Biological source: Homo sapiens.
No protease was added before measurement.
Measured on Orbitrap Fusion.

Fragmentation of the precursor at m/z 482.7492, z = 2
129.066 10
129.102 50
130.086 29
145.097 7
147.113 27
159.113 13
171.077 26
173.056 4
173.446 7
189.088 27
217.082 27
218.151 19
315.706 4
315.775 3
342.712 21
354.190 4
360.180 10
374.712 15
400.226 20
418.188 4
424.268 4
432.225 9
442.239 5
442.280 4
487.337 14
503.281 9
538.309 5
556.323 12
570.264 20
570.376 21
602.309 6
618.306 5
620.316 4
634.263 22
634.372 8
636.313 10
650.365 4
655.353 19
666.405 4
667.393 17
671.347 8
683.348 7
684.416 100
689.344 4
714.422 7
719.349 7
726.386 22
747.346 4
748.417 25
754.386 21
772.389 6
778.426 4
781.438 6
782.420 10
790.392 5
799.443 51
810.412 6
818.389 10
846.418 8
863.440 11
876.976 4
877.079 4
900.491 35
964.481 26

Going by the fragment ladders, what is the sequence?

The neutral mass of the precursor (m/z 482.7492, 2+) is 963.484 Da.

The y series goes from the C-terminus, and its starting value is water plus a proton (19.018):
y1 147.113: +128.095 = K
y2 218.151: +71.038 = A
y4 487.337: +269.186 = tentatively L/I + R, order unknown
y5 634.372: +147.035 = M(+15.99)
y6 748.417: +114.045 = N
y7 863.440: +115.023 = D
The last y ion falls 101.05 short of MH+, which corresponds to T

Here is the b series, read from the N-terminus and starting from a proton (1.007):
b2 217.082: +216.075 = tentatively C + L/I, or D + T, or E + S, order unknown
b? 634.263: +417.181 = unidentified residues
b? 747.346: +113.083 = L/I
b? 818.389: +71.043 = A
From the last b ion up to MH+ less water: 128.09 = K

Between the cleavages of b 634.263 and y 487.337, by the precursor mass: 156.10 = R

Match: TDNM[Oxidation]RIAK, calculated mass 963.481 Da. Note that the steps do not separate L from I.

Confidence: 0.99
Annotation: y1-H2O at 129.102, y1-NH3 at 130.086, y1 at 147.113, a2 at 189.088, b2 at 217.082, y2 at 218.151, y6-CH4SO^2 at 342.712, y6^2 at 374.712, y7-CH4SO^2 at 400.226, internal NM[Oxidation]R at 418.188, y7^2 at 432.225, y4 at 487.337, b5-CH4SO at 570.264, y5-CH4SO at 570.376, b5 at 634.263, y5 at 634.372, b6-CH4SO at 683.348, y6-CH4SO at 684.416, a6 at 719.349, b6 at 747.346, y6 at 748.417, b7-CH4SO at 754.386, a7 at 790.392, y7-CH4SO at 799.443, b7 at 818.389, y7-NH3 at 846.418, y7 at 863.440